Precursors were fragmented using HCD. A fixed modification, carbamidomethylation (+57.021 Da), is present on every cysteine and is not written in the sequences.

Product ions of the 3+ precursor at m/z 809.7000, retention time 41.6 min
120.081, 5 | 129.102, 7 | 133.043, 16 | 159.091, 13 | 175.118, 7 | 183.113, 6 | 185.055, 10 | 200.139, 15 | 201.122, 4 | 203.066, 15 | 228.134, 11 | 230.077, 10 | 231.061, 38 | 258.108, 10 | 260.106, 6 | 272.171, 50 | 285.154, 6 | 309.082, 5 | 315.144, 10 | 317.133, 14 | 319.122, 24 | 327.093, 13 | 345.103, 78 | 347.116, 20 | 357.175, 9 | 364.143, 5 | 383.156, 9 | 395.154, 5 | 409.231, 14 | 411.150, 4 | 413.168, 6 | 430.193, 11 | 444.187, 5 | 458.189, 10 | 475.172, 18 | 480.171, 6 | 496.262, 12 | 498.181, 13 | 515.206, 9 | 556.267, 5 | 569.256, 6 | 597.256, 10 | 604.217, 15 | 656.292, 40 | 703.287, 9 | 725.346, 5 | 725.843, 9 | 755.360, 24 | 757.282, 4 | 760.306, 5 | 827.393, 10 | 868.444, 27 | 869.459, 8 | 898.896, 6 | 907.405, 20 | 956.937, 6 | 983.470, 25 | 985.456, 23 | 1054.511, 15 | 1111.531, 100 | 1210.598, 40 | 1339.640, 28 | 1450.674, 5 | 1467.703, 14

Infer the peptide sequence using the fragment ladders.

Precursor m/z 809.7000 at 3+ works out to 2426.078 Da neutral mass.

Series: y; read from: C-terminus; start: water plus a proton (19.018):
y1 175.118: +156.100 = R
y2 272.171: +97.053 = P
y3 409.231: +137.060 = H
y4 496.262: +87.031 = S
y5 656.292: +160.030 = C(+57.02)
y6 755.360: +99.068 = V
y7 868.444: +113.084 = L/I
y8 983.470: +115.026 = D
y9 1054.511: +71.041 = A
y10 1111.531: +57.020 = G
y11 1210.598: +99.067 = V
y12 1339.640: +129.042 = E
y13 1467.703: +128.063 = Q
Last y ion to MH+: 959.38 = a gap of unknown composition

b series, N-terminal residue first, counted from a proton (1.007):
b2 231.061: +230.054 = maybe D + D
b3 345.103: +114.042 = N
b4 458.189: +113.086 = L/I
b5 515.206: +57.017 = G

Across the two ladders, b 515.206 to the complement of y 1467.703: 445.18 = a gap of unknown composition

These steps get as far as (230.054 Da)NLG(445.18 Da)QEVGADLVCSHPR, leaving the gaps open. L is written for L/I.

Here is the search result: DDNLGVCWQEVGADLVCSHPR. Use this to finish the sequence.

The gap of 230.054 is DD, calculated 230.054.
The gap of 445.18 is VC[Carbamidomethyl]W, calculated 445.178.
Total: 2426.074 Da calculated, 2426.078 Da from the precursor.

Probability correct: 99%
Matched peaks: y10 (1111.531), b3 (345.103), y2 (272.171), y11 (1210.598), y5 (656.292), b2 (231.061), y12 (1339.640), y7 (868.444), y8 (983.470), int(CW-CO) (319.122), y6 (755.360), y17^2 (985.456), y15^2 (907.405), int(CW) (347.116), int(CWQ) (475.172), C(cam) immonium (133.043), int(CWQE) (604.217), y9 (1054.511), int(NL-CO) (200.139), a2 (203.066), y13 (1467.703), y3 (409.231), b3-H2O (327.093), b5-NH3 (498.181), W immonium (159.091), y4 (496.262), int(NL) (228.134), a4 (430.193), b4 (458.189), b6-NH3 (597.256), y14^2 (827.393), int(WQ) (315.144), int(QE) (258.108), int(DN) (230.077), int(QEV) (357.175), y13-NH3^2 (725.843), b5 (515.206), y1 (175.118), int(NLG) (285.154), int(VC) (260.106), y16^2 (956.937), y15-NH3^2 (898.896), y10^2 (556.267), y13-NH3 (1450.674), int(WQE) (444.187), y13-H2O^2 (725.346), b7-NH3 (757.282)